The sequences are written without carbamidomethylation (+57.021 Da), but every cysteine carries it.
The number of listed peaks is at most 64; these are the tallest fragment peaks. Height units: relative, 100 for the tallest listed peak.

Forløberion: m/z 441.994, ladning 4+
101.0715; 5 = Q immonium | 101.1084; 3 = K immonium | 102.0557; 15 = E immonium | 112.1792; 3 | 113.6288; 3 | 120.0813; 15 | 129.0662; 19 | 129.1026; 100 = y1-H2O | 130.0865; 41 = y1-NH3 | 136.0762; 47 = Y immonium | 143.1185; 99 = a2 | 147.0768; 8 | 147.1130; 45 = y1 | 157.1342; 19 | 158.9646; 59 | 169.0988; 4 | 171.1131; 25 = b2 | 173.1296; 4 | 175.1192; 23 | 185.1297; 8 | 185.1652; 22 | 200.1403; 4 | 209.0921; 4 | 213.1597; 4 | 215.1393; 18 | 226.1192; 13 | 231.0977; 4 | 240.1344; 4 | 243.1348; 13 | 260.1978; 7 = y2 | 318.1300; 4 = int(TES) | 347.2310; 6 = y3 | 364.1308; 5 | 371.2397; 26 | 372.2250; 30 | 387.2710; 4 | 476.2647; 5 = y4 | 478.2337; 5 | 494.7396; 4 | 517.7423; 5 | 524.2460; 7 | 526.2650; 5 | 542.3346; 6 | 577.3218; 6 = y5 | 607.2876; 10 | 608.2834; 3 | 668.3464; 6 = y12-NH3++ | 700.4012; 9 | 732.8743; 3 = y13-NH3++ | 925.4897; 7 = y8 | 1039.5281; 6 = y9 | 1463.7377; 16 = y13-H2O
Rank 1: AVIEQGKNYGKTESLK
Confidence: 99%
Could also be: none in contention
Mods: none; Chemical formula: C77H129N21O26; Monoisotopic mass: 1763.9418 Da; Share of listed intensity explained: 55%; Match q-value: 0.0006; Protein match: Arginine--tRNA ligase (argS, A0AAE6IVN8); Stretches of unproven order: A1-V2, I3-K7, Y9-K11

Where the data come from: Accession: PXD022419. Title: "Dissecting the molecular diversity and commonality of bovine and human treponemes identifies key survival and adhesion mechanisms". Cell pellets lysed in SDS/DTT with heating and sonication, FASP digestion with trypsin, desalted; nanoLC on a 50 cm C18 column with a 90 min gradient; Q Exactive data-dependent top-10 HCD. Experimental condition: material: cell pellet. Enzymatic digestion was performed using trypsin. For these measurements the instrument was Q Exactive.